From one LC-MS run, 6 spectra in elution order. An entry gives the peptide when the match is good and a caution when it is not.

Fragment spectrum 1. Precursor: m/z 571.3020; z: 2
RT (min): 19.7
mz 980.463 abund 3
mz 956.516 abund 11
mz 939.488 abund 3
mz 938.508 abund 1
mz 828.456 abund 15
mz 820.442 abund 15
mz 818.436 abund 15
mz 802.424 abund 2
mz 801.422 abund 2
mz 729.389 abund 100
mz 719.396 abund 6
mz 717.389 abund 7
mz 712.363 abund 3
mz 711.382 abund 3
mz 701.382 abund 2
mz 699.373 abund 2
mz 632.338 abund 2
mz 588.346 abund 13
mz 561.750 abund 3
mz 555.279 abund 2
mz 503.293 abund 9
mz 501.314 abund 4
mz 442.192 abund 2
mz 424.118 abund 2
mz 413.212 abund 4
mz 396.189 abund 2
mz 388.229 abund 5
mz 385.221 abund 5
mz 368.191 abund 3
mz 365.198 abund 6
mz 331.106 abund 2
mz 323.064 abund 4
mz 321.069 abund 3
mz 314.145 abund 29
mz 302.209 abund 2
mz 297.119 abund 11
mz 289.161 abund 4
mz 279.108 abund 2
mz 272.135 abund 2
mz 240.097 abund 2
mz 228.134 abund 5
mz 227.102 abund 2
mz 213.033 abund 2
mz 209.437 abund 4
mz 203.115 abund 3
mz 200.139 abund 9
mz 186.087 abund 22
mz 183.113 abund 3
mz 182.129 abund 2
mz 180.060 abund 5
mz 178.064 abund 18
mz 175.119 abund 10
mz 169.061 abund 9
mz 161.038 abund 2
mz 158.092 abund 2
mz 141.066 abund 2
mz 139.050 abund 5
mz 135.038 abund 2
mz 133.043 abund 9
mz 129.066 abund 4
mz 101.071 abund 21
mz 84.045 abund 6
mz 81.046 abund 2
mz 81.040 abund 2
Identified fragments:
m/z 729.389: y6
m/z 314.145: b3
m/z 186.087: b2
m/z 101.071: imm(Q)
m/z 828.456: y7
m/z 297.119: b3-NH3
m/z 956.516: y8
m/z 175.119: y1
m/z 169.061: b2-NH3
m/z 503.293: y4
m/z 200.139: internal-QV-CO
m/z 365.198: y6^2+
m/z 84.045: imm(E-H2O)
m/z 385.221: y3-NH3
m/z 228.134: internal-QV
m/z 413.212: b4
m/z 939.488: y8-NH3
m/z 712.363: y6-NH3
m/z 711.382: y6-H2O
m/z 396.189: b4-NH3
m/z 158.092: a2
m/z 555.279: internal-PETNI
m/z 632.338: y5
m/z 442.192: internal-PETN
m/z 227.102: internal-PE
m/z 938.508: y8-H2O
Call: GQQVPETNIR (95%)
Order not shown by the fragments: G1-Q2, T7-I9

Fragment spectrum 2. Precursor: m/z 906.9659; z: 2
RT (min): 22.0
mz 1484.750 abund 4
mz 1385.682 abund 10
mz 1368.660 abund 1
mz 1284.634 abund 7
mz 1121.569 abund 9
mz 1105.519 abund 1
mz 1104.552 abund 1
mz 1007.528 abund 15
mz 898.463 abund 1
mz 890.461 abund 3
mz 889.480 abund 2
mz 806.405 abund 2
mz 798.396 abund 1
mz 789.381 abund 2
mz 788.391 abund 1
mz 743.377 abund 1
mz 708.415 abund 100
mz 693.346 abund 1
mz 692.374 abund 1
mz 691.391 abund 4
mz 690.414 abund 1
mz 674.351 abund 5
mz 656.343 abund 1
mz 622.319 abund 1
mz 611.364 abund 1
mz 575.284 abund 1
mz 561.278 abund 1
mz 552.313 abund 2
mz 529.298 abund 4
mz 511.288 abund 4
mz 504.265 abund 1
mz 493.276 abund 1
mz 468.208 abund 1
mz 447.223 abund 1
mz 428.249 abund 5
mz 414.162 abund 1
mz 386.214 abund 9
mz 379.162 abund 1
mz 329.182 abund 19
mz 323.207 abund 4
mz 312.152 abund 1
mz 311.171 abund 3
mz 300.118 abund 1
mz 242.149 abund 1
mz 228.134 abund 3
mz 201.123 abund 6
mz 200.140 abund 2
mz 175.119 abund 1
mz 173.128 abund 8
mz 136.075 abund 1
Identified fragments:
m/z 708.415: y6
m/z 329.182: b3
m/z 1007.528: y9
m/z 1385.682: y12
m/z 1121.569: y10
m/z 386.214: y3
m/z 173.128: a2
m/z 1284.634: y11
m/z 201.123: b2
m/z 674.351: b6-H2O
m/z 428.249: b4
m/z 691.391: y6-NH3
m/z 511.288: b5-H2O
m/z 323.207: internal-PPK
m/z 529.298: b5
m/z 1484.750: y13
m/z 311.171: b3-H2O
m/z 228.134: internal-QV
m/z 200.140: internal-QV-CO
m/z 806.405: b7
m/z 789.381: b7-NH3
m/z 414.162: internal-NPSD
m/z 379.162: internal-TYN
m/z 1368.660: y12-NH3
m/z 504.265: y9^2+
m/z 175.119: y1
m/z 1104.552: y10-NH3
m/z 693.346: y12^2+
m/z 611.364: y5
m/z 300.118: internal-PSD
m/z 242.149: internal-IQ
m/z 1105.519: b10
m/z 788.391: b7-H2O
m/z 136.075: imm(Y)
m/z 447.223: y8-NH3^2+
m/z 312.152: b3-NH3
m/z 622.319: internal-PSDPPK
m/z 798.396: y14-NH3^2+
Call: SIQVTYNPSDPPKPNR (75%)

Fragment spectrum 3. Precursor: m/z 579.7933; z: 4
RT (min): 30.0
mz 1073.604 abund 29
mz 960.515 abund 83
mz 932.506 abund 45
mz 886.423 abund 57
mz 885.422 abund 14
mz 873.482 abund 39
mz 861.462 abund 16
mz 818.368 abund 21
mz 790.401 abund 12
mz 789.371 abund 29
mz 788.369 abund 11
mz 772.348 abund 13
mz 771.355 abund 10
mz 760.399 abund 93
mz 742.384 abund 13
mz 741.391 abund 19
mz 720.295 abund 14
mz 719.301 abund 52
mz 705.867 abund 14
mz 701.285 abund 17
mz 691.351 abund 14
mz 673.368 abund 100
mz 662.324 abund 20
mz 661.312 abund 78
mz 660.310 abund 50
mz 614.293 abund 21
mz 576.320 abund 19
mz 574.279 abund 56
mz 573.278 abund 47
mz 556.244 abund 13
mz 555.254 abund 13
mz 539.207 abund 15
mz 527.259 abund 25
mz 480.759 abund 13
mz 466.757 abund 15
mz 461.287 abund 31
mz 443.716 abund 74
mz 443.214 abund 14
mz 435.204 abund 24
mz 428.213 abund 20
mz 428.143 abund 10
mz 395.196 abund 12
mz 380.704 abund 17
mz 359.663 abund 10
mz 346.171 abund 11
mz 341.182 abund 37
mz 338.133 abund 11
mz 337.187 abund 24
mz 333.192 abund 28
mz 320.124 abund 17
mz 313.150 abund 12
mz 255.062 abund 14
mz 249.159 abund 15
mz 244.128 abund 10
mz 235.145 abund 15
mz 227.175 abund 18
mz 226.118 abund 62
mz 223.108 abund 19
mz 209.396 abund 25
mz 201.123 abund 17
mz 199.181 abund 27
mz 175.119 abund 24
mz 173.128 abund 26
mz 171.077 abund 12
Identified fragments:
m/z 673.368: y5
m/z 760.399: y6
m/z 960.515: y8
m/z 719.301: b6-NH3
m/z 873.482: y7
m/z 341.182: internal-PDK
m/z 461.287: y3
m/z 1073.604: y9
m/z 333.192: y2
m/z 527.259: internal-PDKW
m/z 337.187: y5^2+
m/z 818.368: b7-NH3
m/z 428.213: internal-SPDK
m/z 576.320: y4
m/z 741.391: y13^2+
m/z 320.124: internal-SSY-H2O
m/z 380.704: y6^2+
m/z 705.867: y12^2+
m/z 742.384: y6-H2O
m/z 555.254: b5-H2O
m/z 480.759: y8^2+
m/z 338.133: internal-SSY
m/z 359.663: b6-H2O^2+
m/z 428.143: b4-NH3
Call: QSN[Deamidated]NKYVASSYLSLSPDKWK (50%); QSNN[Deamidated]KYVASSYLSLSPDKWK (35%)
Protein match: Ig-like domain-containing protein (A0A452R4U8)

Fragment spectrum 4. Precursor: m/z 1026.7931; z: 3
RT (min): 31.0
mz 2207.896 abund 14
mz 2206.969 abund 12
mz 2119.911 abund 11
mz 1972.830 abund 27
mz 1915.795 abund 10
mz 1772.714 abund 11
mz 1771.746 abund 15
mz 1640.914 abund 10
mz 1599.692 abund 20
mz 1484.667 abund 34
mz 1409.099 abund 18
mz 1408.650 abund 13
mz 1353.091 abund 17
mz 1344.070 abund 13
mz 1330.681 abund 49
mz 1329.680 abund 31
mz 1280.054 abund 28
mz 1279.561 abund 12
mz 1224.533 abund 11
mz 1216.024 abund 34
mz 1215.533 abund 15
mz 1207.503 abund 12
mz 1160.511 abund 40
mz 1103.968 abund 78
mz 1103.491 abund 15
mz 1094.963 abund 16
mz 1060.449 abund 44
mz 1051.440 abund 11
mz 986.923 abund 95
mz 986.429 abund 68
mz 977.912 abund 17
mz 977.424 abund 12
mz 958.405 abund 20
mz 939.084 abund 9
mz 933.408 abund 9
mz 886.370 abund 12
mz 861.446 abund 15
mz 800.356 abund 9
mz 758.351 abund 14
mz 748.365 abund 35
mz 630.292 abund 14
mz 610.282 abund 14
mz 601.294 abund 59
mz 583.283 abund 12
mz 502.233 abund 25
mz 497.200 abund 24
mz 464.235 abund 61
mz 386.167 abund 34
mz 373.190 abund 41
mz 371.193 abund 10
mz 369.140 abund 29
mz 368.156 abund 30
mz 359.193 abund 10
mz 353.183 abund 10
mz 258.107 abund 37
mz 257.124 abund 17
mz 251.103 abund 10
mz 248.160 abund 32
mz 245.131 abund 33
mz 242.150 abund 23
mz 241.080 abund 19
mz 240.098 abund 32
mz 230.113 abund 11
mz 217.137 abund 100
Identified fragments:
m/z 217.137: a2
m/z 464.235: y4
m/z 601.294: y5
m/z 373.190: b3
m/z 748.365: y6
m/z 386.167: internal-QEQ
m/z 245.131: b2
m/z 248.160: y2
m/z 368.156: internal-QEQ-H2O
m/z 502.233: b4
m/z 861.446: y7
m/z 630.292: b5
m/z 758.351: b6
m/z 583.283: y5-H2O
m/z 359.193: y3-H2O
m/z 371.193: internal-LQE
m/z 353.183: internal-LQE-H2O
Call: MLQEQQLSFGGSGNDCSGKFCLFHSETK (90%)
Order not shown by the fragments: M1-L2, L7-C21, S25-E26, T27-K28

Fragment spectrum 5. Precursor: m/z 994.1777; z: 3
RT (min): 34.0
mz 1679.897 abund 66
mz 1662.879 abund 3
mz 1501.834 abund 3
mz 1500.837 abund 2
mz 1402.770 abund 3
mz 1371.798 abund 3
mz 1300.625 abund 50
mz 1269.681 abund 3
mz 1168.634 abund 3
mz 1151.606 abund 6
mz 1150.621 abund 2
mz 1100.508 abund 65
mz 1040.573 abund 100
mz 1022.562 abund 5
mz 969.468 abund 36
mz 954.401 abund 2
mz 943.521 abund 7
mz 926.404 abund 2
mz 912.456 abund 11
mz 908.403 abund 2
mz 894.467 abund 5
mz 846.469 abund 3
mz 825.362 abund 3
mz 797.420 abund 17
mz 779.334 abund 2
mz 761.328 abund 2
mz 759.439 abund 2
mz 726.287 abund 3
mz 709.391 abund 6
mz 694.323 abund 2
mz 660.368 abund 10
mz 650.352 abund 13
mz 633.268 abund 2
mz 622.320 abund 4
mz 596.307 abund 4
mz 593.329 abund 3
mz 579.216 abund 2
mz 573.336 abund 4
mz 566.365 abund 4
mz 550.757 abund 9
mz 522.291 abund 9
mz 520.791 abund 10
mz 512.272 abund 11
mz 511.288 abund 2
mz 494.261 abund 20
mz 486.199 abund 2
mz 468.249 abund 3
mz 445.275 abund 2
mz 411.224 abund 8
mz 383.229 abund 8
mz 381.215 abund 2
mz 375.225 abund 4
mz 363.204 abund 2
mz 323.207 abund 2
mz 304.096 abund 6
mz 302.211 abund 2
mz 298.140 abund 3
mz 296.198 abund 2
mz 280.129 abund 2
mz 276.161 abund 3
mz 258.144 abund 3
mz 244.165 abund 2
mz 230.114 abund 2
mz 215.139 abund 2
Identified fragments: none
Call: unidentified

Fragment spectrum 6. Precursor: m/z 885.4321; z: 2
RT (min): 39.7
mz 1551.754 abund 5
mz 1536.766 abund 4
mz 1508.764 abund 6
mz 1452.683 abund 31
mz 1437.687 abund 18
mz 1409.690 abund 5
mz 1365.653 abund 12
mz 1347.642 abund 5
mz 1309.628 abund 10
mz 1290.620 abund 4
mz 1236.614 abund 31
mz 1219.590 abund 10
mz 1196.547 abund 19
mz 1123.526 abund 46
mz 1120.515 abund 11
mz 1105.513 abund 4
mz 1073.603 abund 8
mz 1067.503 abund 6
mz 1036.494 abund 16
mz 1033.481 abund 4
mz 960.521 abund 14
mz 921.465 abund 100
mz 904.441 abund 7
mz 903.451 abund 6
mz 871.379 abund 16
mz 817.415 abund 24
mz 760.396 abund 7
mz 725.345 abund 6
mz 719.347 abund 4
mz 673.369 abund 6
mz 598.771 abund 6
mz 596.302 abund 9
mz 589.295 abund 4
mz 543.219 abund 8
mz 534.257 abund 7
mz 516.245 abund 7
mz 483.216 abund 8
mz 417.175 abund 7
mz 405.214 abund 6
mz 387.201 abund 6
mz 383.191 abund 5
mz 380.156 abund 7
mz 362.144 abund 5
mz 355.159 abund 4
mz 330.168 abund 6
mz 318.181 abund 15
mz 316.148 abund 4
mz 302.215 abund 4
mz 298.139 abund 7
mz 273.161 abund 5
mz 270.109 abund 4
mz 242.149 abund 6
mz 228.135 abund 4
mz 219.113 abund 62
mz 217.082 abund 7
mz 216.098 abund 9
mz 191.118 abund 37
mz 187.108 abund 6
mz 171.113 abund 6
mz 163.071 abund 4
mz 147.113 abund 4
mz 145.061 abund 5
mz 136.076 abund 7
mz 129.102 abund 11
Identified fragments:
m/z 921.465: y9
m/z 219.113: b2
m/z 1123.526: y11
m/z 191.118: a2
m/z 1452.683: y14
m/z 1236.614: y12
m/z 1196.547: b11
m/z 1437.687: b13
m/z 1036.494: y10
m/z 318.181: b3
m/z 1365.653: y13
m/z 1219.590: y12-NH3
m/z 1309.628: b12
m/z 216.098: y3-H2O
m/z 904.441: y9-NH3
m/z 534.257: b5
m/z 516.245: b5-H2O
m/z 217.082: internal-SE
m/z 298.139: internal-VSE-H2O
m/z 187.108: internal-VS
m/z 330.168: internal-SEL
m/z 903.451: y9-H2O
m/z 242.149: internal-LQ
m/z 171.113: internal-VA
m/z 1508.764: a14
m/z 387.201: b4-H2O
m/z 725.345: y7
m/z 405.214: b4
m/z 1551.754: y15
m/z 145.061: y2-H2O
m/z 1409.690: a13
m/z 1347.642: y13-H2O
m/z 589.295: internal-PVE[Cation:Na]LQ
m/z 163.071: y2
m/z 316.148: internal-VSE
m/z 228.135: internal-QV
m/z 1105.513: y11-H2O
m/z 1536.766: b14
Call: AFVSELSDPVELQVAGS plus a sodium ion in place of a proton (+21.982 Da), site not determined (90%)

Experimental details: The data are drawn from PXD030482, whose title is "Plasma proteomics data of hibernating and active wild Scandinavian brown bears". Sample source (organism): Ursus arctos arctos. Plasma proteomics of wild subadult Scandinavian brown bears sampled during hibernation (winter) and in the active state (summer). Paired winter and summer samples from the same bears allow identification of proteins linked to hibernation physiology. The enzyme used for digestion was trypsin. MS instrument: Q Exactive HF | fragmentation: HCD.